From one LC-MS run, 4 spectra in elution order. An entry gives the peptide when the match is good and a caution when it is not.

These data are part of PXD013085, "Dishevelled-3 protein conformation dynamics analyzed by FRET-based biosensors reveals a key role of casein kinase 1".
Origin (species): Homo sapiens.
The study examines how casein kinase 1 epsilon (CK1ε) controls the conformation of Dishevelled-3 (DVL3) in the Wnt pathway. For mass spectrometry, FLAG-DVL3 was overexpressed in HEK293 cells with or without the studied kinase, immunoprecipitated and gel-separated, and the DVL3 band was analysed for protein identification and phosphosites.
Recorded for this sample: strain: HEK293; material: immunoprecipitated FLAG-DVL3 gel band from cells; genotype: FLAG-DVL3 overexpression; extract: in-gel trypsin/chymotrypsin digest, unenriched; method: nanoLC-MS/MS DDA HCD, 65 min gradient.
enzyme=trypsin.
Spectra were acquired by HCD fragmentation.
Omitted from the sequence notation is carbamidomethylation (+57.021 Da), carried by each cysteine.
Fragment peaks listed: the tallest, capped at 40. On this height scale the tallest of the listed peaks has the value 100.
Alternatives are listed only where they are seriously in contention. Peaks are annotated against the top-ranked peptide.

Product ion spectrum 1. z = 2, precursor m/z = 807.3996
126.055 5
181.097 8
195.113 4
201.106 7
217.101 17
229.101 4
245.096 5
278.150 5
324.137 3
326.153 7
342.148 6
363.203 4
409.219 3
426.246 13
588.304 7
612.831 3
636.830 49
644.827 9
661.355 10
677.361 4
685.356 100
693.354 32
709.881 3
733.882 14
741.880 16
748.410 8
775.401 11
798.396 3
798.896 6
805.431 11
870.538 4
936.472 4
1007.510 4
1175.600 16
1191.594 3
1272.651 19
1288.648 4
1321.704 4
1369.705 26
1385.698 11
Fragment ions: 426.246 y(4), 748.410 y(8), 805.431 y(9), 936.472 y(10), 1007.510 y(11), 1175.600 y(13), 588.304 y(13)^2+, 1272.651 y(14), 636.830 y(14)^2+, 1369.705 y(15), 685.356 y(15)^2+, 733.882 y(16)^2+, 245.096 b(2), 342.148 b(3), 409.219 y(4)-17, 181.097 b(2)-64, 278.150 b(3)-64, 324.137 b(3)-18, 217.101 a(2), 775.401 parent-64^2+, 798.396 parent-18^2+, 195.113 internal-PP, 363.203 internal-PPPA, 798.896 parent-18^2+ iso1
Peptide matches:
#1 M[Oxidation]PPPPAAMGPPGAPPGR | 95%
Calculated monoisotopic mass: 1612.7854 Da

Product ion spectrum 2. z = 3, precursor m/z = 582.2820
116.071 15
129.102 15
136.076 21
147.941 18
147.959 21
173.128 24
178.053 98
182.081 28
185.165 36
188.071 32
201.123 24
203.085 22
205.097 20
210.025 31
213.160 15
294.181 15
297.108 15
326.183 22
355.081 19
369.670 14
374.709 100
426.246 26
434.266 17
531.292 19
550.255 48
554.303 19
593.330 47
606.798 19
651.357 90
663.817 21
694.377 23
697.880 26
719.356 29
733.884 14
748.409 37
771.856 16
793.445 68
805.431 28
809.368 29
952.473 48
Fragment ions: 426.246 y(4), 554.303 y(6), 651.357 y(7), 326.183 y(7)^2+, 748.409 y(8), 374.709 y(8)^2+, 805.431 y(9), 733.884 y(16)^2+, 809.368 b(8), 531.292 internal-PPPPAA
Peptide matches:
#1 M[Oxidation]MPPPPAAMGPPGAPPGR | 50%
#2 MM[Oxidation]PPPPAAMGPPGAPPGR | 30%
#3 MMPPPPAAM[Oxidation]GPPGAPPGR | 5%
The site of the modification is ambiguous.

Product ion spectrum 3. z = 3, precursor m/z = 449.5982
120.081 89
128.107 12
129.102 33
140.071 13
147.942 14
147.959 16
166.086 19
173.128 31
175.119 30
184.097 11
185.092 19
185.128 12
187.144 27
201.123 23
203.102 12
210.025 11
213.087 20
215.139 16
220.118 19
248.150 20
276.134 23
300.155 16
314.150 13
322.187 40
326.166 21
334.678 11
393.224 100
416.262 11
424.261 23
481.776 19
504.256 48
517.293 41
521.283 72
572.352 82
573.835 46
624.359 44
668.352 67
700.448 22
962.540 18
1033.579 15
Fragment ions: 175.119 y(1), 416.262 y(3), 572.352 y(5), 700.448 y(6), 424.261 y(7)^2+, 962.540 y(8), 481.776 y(8)^2+, 1033.579 y(9), 517.293 y(9)^2+, 573.835 y(10)^2+, 624.359 y(11)^2+, 201.123 b(2), 173.128 a(2), 185.128 internal-LA, 187.144 internal-TL-28, 215.139 internal-TL, 300.155 internal-LAD, 120.081 immonium F
Peptide matches:
#1 VTLADFKGVLQR | 99%
Calculated monoisotopic mass: 1345.7718 Da

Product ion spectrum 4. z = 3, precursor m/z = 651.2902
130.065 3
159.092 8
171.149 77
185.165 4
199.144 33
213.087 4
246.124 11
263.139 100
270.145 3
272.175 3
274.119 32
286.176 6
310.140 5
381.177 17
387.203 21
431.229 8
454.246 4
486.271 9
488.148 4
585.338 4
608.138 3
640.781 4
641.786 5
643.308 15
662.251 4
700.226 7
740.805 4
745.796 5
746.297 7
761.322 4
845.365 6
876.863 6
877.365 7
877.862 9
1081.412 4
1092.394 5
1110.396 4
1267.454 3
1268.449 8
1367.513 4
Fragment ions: 1268.449 y(11), 1367.513 y(12), 199.144 b(2), 286.176 b(3), 585.338 b(5), 270.145 y(3)-64, 454.246 b(4)-18, 171.149 a(2), 387.203 internal-SWL, 486.271 internal-VSWL, 159.092 immonium W
Peptide matches:
#1 VVSWLVSS[Phospho]DNPQPEM[Oxidation]AP | 30%
#2 VVSWLVS[Phospho]SDNPQPEM[Oxidation]AP | 25%
The site of the modification is ambiguous.